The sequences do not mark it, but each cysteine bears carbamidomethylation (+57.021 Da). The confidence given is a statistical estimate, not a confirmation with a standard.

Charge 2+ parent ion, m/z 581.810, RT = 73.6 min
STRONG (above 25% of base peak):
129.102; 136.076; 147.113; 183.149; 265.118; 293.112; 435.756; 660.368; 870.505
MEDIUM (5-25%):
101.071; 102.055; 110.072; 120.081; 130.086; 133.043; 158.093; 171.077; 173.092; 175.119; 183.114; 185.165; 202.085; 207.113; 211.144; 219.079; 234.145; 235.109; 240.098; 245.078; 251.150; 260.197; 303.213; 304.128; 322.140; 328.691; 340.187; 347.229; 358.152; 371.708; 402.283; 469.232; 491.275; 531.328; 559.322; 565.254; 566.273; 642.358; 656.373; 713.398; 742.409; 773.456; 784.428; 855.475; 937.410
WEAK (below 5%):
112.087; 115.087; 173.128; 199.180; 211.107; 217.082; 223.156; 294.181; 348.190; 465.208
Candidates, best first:
  YEPIEEVRK | secure, 99%
Modified residues: none
Protein: 1-phosphatidylinositol 4,5-bisphosphate phosphodiesterase zeta-1 (PLCZ1, Q86YW0)
Protein positions: 117-125
Assignments: [(147.11, "y1"), (303.21, "y2"), (402.28, "y3"), (531.33, "y4"), (660.37, "y5"), (773.46, "y6"), (870.51, "y7"), (435.76, "y7(2+)"), (293.11, "b2"), (129.10, "y1-18"), (130.09, "y1-17"), (642.36, "y5-18"), (491.28, "y8-18(2+)"), (265.12, "a2"), (183.15, "int. PI-28"), (211.14, "int. PI"), (340.19, "int. EPI"), (469.23, "int. EPIE"), (102.06, "E immonium"), (112.09, "R-17 immonium"), (136.08, "Y immonium")]

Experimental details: The origin of the sample is Homo sapiens. Conditions of this sample: material: ejaculated spermatozoa. The protein sample was treated with trypsin for digestion. Precursors were fragmented using HCD.